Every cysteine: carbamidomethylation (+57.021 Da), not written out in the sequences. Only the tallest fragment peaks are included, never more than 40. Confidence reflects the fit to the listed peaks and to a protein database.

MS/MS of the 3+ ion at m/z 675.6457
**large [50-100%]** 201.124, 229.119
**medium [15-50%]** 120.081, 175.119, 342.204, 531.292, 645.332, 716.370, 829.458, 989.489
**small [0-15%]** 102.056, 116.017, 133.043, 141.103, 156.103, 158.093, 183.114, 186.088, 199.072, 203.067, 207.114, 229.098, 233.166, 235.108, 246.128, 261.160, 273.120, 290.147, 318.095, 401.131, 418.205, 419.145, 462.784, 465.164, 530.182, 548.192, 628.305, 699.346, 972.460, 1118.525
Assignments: 175.119 -> y1 +R; 290.147 -> y2 +D; 418.205 -> y3 +Q; 531.292 -> y4 +L; 645.332 -> y5 +N; 716.370 -> y6 +A; 829.458 -> y7 +L; 989.489 -> y8 +C; 1118.525 -> y9 +E; 229.119 -> b2 +DL; 342.204 -> b3 +L; 158.093 -> y1-NH3; 273.120 -> y2-NH3; 628.305 -> y5-NH3; 699.346 -> y6-NH3; 972.460 -> y8-NH3; 201.124 -> a2; 186.088 -> internal AN; 203.067 -> internal SD; 207.114 -> internal FS-CO; 233.166 -> internal LF-CO; 235.108 -> internal FS; 261.160 -> internal LF; 318.095 -> internal SDD; 419.145 -> internal SDDT; 465.164 -> internal FSDD; 102.056 -> imm E; 120.081 -> imm F; 133.043 -> imm C(cam)
Assignment: DLLFSDDTECLANLQDR
Reliability: firm
Error: -0.2 ppm; Intensity explained: 90%; Bonds covered: 11 of 16; Precursor neutral mass: 2023.915 Da; Residues whose order the peaks leave open: D1-L2, F4-T8

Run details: Cleaved with trypsin. Instrument = Q Exactive; fragmentation = HCD.